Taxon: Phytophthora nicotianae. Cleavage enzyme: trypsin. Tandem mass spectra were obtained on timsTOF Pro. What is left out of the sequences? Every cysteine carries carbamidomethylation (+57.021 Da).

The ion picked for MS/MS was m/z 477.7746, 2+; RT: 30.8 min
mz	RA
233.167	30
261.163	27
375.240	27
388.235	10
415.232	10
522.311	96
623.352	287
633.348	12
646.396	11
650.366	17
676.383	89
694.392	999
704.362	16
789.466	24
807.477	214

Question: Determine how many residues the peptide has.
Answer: 8 residues long.

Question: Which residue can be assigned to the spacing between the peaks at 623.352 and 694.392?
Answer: Spacing 71.040 -> alanine (A), residue mass 71.037.

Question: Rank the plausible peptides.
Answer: FLATFLSR
Probability: 0.99

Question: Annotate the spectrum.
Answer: a_2 = 233.167, b_2 = 261.163, y_3 = 375.240, b_4-H2O = 415.232, y_4 = 522.311, y_5 = 623.352, y_6-H2O = 676.383, y_6 = 694.392, y_7-H2O = 789.466, y_7 = 807.477